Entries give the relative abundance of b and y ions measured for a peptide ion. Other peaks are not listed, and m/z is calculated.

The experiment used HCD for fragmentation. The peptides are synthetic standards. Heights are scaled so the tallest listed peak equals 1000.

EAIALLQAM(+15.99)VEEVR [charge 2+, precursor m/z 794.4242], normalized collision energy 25
175.12[120] <y1+>
201.09[240] <b2+>
274.19[110] <y2+>
314.17[340] <b3+>
385.21[630] <b4+>
403.23[150] <y3+>
489.24[30] <y8++>
498.29[580] <b5+>
532.27[180] <y4+>
545.78[90] <y9++>
602.32[70] <y10++>
611.38[260] <b6+>
631.34[130] <y5+>
637.84[110] <y11++>
694.38[110] <y12++>
739.43[100] <b7+>
778.38[260] <y6+>
810.47[90] <b8+>
849.41[690] <y7+>
957.51[40] <b9+>
977.47[1000] <y8+>
1056.58[40] <b10+>
1090.56[830] <y9+>
1185.62[30] <b11+>
1203.64[330] <y10+>
1274.68[230] <y11+>
1314.66[10] <b12+>
1387.76[20] <y12+>
1413.73[10] <b13+>

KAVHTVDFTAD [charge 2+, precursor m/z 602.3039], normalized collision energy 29
134.04[377] <y1+>
200.14[39] <b2+>
205.08[1000] <y2+>
299.21[143] <b3+>
306.13[234] <y3+>
318.70[26] <b6++>
376.21[286] <b7++>
436.27[351] <b4+>
449.74[442] <b8++>
453.20[91] <y4+>
500.27[961] <b9++>
535.79[545] <b10++>
537.31[104] <b5+>
568.22[13] <y5+>
636.38[234] <b6+>
667.29[13] <y6+>
751.41[377] <b7+>
768.34[26] <y7+>
898.48[480] <b8+>
905.40[65] <y8+>
999.53[468] <b9+>
1004.47[13] <y9+>
1070.56[52] <b10+>
1075.51[26] <y10+>

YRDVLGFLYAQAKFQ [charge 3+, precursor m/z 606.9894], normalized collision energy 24
147.08[300] <y1+>
294.14[150] <y2+>
311.17[110] <y5++>
346.69[170] <y6++>
422.24[230] <y3+>
426.22[220] <b7++>
428.22[320] <y7++>
482.77[330] <b8++>
484.76[80] <y8++>
493.28[510] <y4+>
534.27[30] <b4+>
564.30[220] <b9++>
599.82[110] <b10++>
621.34[660] <y5+>
647.35[80] <b5+>
663.85[40] <b11++>
692.37[850] <y6+>
699.36[60] <b12++>
704.37[170] <b6+>
763.41[50] <b13++>
828.45[20] <y14++>
836.95[230] <b14++>
851.44[890] <b7+>
855.44[630] <y7+>
964.53[1000] <b8+>
968.52[70] <y8+>
1127.59[210] <b9+>
1198.63[60] <b10+>
1326.68[30] <b11+>
1397.72[30] <b12+>

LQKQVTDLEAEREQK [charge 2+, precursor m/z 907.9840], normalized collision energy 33
147.11[70] <y1+>
242.15[640] <b2+>
275.17[40] <y2+>
370.24[120] <b3+>
404.21[30] <y3+>
498.30[540] <b4+>
560.32[200] <y4+>
597.37[220] <b5+>
689.36[100] <y5+>
723.37[120] <y12++>
760.39[250] <y6+>
787.41[780] <y13++>
813.45[80] <b7+>
834.93[60] <b14++>
851.44[90] <y14++>
889.44[340] <y7+>
1002.52[640] <y8+>
1117.55[350] <y9+>
1218.60[1000] <y10+>
1317.66[800] <y11+>
1445.72[500] <y12+>
1573.82[250] <y13+>

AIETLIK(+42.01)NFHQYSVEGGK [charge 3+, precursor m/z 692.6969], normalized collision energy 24
147.11[20] <y1+>
185.13[340] <b2+>
261.16[60] <y3+>
314.17[70] <b3+>
390.20[40] <y4+>
415.22[80] <b4+>
502.74[40] <y9++>
528.30[50] <b5+>
576.28[70] <y10++>
633.30[160] <y11++>
641.39[10] <b6+>
669.36[30] <b11++>
718.35[500] <y12++>
739.36[20] <y7+>
774.89[660] <y13++>
831.44[330] <y14++>
867.42[40] <y8+>
881.96[570] <y15++>
946.48[1000] <y16++>
1004.48[30] <y9+>
1151.55[10] <y10+>
1265.59[30] <y11+>
1435.70[20] <y12+>